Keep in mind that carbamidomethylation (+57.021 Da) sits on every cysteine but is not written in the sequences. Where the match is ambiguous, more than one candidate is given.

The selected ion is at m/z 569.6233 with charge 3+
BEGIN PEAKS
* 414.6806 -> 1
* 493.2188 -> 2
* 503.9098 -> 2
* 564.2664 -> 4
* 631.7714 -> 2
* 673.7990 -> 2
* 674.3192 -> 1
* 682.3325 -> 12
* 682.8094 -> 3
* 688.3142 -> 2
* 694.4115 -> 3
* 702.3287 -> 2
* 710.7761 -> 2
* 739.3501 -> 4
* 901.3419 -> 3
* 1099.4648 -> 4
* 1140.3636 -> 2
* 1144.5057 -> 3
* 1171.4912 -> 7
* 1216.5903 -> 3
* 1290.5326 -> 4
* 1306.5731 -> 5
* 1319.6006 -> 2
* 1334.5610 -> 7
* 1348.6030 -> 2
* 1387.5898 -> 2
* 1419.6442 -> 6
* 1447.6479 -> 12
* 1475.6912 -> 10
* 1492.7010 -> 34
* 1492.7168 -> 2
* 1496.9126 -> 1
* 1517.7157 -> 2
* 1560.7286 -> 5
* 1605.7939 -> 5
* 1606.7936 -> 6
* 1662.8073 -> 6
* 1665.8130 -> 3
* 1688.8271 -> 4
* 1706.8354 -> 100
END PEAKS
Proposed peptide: TLEFAGQDLSAYLLK with a potassium ion in place of a proton (+37.956 Da) (unlocalised) (90%)
Protein match: Actin-like protein 8 (ACTL8, Q9H568); Location: 172-186; Taxon: Homo sapiens
Fragment matches:
  1706.8354 precursor
  1492.7010 y13
  682.3325 y12^2
  1447.6479 b13
  1475.6912 y13-17
  1334.5610 b12
  1171.4912 b11
  1606.7936 y14+i
  1419.6442 a13
  1605.7939 y14
  1306.5731 a12
  1560.7286 b14
  694.4115 y6
  1216.5903 y11

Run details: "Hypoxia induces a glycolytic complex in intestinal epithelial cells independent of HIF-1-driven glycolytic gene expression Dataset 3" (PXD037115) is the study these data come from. The sample analysed here came from Homo sapiens. The study asks how hypoxia promotes glycolysis beyond HIF-1-driven transcription of glycolytic enzymes. Rate-limiting glycolytic enzymes were immunoprecipitated from Caco-2 intestinal epithelial cells kept in normoxia or hypoxia (1% O2), and their interactomes were analysed by mass spectrometry. Conditions of this sample: strain: Caco-2; material: cells. Digest: trypsin. The instrument used was Q Exactive. The peak lists were processed by MaxQuant, which moves fragments of known charge to their 1+ m/z.